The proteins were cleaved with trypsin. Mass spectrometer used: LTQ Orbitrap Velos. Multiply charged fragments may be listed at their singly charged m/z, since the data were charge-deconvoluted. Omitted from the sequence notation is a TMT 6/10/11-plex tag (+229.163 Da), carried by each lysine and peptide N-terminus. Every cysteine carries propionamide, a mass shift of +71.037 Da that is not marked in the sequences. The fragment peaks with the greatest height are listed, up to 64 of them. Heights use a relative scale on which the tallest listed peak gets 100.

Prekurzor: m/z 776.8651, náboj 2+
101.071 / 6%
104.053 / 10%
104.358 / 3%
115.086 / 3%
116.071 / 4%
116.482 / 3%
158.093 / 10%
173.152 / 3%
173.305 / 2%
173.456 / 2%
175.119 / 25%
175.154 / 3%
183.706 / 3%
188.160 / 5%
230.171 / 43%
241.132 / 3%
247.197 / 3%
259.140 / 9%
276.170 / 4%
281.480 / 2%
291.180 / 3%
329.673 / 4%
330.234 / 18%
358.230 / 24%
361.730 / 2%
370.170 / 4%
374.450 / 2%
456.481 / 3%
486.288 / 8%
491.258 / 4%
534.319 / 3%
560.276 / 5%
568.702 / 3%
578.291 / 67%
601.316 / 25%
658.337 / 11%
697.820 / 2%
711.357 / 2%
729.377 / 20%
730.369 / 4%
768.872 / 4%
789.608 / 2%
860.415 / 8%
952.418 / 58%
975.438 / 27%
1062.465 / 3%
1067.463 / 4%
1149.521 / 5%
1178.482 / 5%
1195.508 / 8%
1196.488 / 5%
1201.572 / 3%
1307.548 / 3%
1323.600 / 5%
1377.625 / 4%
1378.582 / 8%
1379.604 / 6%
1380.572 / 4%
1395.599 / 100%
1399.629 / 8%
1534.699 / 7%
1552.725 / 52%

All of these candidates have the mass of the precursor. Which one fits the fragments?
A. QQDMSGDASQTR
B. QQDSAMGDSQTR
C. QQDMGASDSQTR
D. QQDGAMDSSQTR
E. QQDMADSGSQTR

Choice D (QQDGAMDSSQTR).

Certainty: 99%
Identified fragments: 175.119 -> y1, 276.170 -> y2, 491.258 -> y4, 578.291 -> y5, 952.418 -> y9, 1195.508 -> y11, 358.230 -> b1, 486.288 -> b2, 601.316 -> b3, 658.337 -> b4, 729.377 -> b5, 860.415 -> b6, 975.438 -> b7, 1062.465 -> b8, 1149.521 -> b9, 158.093 -> y1-NH3, 259.140 -> y2-NH3, 560.276 -> y5-H2O, 1178.482 -> y11-NH3, 711.357 -> b5-H2O, 330.234 -> a1, 1552.725 -> precursor, 101.071 -> Imm-Q, 104.053 -> Imm-M, 230.171 -> cleaved tag